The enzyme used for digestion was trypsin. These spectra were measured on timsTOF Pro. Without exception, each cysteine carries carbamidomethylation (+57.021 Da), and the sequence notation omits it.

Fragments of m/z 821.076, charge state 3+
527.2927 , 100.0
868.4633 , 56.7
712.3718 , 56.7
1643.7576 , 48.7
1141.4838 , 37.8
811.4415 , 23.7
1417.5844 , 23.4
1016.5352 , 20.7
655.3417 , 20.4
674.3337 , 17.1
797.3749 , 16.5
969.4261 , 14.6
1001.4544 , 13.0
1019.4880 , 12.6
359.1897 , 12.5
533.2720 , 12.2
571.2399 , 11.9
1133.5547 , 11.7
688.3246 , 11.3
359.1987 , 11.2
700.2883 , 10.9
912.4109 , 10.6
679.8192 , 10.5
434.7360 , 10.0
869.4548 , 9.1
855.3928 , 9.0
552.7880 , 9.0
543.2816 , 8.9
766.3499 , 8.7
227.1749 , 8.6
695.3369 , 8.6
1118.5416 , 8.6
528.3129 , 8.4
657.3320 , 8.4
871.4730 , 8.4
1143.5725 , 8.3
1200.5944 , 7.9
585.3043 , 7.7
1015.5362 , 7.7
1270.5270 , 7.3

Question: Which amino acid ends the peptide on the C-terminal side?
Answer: Arginine, R.

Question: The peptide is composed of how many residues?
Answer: The peptide has 25 residues.

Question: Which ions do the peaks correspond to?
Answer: 359.1987 y3+, 434.7360 y9++, 527.2927 y5+, 543.2816 b5+, 655.3417 y6+, 657.3320 b6+, 695.3369 y7-NH3+, 712.3718 y7+, 797.3749 b8-H2O+, 811.4415 y8+, 855.3928 b9-NH3+, 868.4633 y9+, 1001.4544 b10-H2O+, 1015.5362 y10+, 1019.4880 b10+, 1143.5725 y12+, 1200.5944 y13+

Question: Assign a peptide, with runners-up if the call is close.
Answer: VTEVNNGTGFIEGGAFGVGQPAPSR
Confidence in the match: confident, 99%
Alternative assignments: none close

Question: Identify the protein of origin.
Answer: SusC/RagA family protein (BKM63_13130, A0A1J7CP80), residues 762 to 786 (shared; other genes: 1).

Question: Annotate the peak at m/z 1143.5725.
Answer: At m/z 1143.5725: y12+, corresponding to the last 12 residues (GAFGVGQPAPSR), charge 1+.

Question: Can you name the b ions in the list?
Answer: b5, b6 and b10.

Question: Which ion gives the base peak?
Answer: What appears at m/z 527.2927 is y5+, namely the last 5 residues (PAPSR), charge 1+.